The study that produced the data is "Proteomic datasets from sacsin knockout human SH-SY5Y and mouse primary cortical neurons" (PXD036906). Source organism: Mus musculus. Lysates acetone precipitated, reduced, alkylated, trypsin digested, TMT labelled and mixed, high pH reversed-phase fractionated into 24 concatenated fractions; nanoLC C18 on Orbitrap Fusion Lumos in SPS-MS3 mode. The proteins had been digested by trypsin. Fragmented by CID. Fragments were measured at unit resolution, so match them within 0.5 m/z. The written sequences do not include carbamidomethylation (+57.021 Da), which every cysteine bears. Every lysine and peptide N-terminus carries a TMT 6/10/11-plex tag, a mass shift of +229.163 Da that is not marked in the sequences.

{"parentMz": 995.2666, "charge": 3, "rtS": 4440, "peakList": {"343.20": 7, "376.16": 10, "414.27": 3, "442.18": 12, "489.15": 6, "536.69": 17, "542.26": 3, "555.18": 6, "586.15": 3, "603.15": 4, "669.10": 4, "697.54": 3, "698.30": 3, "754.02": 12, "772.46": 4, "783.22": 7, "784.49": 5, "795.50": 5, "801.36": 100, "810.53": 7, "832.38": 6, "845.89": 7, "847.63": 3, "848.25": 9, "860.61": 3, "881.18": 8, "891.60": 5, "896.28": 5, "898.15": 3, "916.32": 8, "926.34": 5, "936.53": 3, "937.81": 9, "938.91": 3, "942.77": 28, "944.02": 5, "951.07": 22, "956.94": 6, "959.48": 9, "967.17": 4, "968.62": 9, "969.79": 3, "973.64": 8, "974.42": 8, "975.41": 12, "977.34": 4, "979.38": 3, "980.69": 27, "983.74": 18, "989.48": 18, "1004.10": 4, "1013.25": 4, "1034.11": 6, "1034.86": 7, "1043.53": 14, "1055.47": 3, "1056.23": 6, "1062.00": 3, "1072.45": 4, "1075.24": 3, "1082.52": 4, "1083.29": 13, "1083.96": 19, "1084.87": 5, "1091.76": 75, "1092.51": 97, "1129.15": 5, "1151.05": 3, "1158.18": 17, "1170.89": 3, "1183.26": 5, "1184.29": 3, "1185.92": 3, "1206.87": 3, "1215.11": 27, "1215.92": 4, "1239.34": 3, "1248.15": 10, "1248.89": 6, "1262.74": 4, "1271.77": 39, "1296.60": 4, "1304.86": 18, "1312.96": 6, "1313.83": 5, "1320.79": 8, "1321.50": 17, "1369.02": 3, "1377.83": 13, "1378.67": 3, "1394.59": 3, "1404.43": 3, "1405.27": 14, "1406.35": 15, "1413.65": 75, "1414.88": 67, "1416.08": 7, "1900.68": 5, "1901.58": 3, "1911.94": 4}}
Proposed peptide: LVINGKPITIFQERDPTNIK (99%)
Share of listed intensity explained: 43%
Bonds covered: 13 of 19
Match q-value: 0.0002
Measured neutral mass: 2982.778 Da
Peak annotations:
801.36  y5
1092.51  b15^2
1271.77  y18^2
1215.11  y17^2
951.07  y14^2
1304.86  b19^2
989.48  prec-18^3
1321.50  y19^2
1158.18  y16^2
536.69  y7^2
1377.83  b9-17
442.18  b2
376.16  y1
1248.15  b18^2
848.25  y18^3
881.18  y19^3
916.32  y6
845.89  y12^2
343.20  b1
489.15  y2
555.18  b3
795.50  y11^2
1911.94  b13
603.15  y3
1072.45  y7
414.27  a2
1378.67  b9-17 isotope
542.26  b6^2